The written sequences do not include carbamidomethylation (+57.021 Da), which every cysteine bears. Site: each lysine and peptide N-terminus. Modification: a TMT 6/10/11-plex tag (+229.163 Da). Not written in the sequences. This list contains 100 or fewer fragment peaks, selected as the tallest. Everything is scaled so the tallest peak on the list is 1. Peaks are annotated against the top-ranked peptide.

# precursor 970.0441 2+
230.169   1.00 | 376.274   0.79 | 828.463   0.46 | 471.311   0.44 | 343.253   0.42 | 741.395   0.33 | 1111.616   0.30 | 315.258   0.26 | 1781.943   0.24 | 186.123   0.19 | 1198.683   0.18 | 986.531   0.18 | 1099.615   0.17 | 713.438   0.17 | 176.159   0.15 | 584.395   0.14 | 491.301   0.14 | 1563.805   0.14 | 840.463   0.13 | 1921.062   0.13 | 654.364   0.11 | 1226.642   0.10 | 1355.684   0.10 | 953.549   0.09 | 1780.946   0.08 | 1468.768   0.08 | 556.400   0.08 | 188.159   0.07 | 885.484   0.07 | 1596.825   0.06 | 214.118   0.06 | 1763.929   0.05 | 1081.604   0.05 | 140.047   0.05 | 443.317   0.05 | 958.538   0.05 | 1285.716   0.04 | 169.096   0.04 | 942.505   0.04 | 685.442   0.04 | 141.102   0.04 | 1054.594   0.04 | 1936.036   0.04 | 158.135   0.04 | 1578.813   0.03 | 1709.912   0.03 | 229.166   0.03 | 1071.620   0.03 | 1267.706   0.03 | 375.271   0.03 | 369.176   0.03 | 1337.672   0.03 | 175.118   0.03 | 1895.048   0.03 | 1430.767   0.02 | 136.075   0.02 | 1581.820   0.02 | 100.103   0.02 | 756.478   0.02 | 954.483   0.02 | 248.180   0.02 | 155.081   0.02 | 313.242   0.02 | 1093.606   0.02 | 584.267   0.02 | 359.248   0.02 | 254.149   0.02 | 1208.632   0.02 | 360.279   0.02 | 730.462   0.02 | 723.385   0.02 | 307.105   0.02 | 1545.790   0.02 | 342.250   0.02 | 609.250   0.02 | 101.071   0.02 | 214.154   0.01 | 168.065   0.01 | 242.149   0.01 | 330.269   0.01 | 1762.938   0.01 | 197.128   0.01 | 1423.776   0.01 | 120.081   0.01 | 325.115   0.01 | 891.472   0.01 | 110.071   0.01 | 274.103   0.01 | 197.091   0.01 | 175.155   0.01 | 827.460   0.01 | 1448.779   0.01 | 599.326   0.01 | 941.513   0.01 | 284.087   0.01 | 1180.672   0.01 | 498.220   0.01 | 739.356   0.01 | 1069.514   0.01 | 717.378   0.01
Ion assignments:
mz,ion
376.27,y1 +K
491.30,y2 +D
654.36,y3 +Y
741.40,y4 +S
840.46,y5 +V
953.55,y6 +L
1054.59,y7 +T
1111.62,y8 +G
1226.64,y9 +D
1355.68,y10 +E
1468.77,y11 +L
1596.83,y12 +Q
343.25,b1 +I
471.31,b2 +Q
584.40,b3 +L
713.44,b4 +E
828.46,b5 +D
885.48,b6 +G
986.53,b7 +T
1099.62,b8 +L
1198.68,b9 +V
1285.72,b10 +S
1448.78,b11 +Y
1563.81,b12 +D
359.25,y1-NH3
723.39,y4-H2O
1093.61,y8-H2O
1208.63,y9-H2O
1337.67,y10-H2O
1578.81,y12-H2O
1081.60,b8-H2O
1180.67,b9-H2O
1267.71,b10-H2O
1430.77,b11-H2O
1545.79,b12-H2O
315.26,a1
443.32,a2
556.40,a3
685.44,a4
958.54,a7
1071.62,a8
214.15,internal QL-CO
242.15,internal QL
274.10,internal DGT
101.07,imm(Q)
136.08,imm(Y)
230.17,tag ion
Hits:
1. IQLEDGTLVSYDK - firm, 99%
Modifications: only the fixed ones
Molecular formula: C81[13C]8H145N17[15N]2O28
Precursor mass error: +1.1 ppm
Source protein: Apoptosis-inducing factor 1, mitochondrial (NEMVEDRAFT_v1g79630, A7RFR9)
Measured neutral mass: 1938.074 Da

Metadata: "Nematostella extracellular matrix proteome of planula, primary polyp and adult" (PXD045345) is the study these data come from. Taxonomy: Nematostella vectensis. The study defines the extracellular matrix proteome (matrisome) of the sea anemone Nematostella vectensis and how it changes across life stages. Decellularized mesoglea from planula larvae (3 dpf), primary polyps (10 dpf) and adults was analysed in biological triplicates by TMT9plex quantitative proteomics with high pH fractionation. Sample details: material: decellularized mesoglea (extracellular matrix). Proteins were proteolysed with trypsin. Measurements were performed with Q Exactive as the instrument.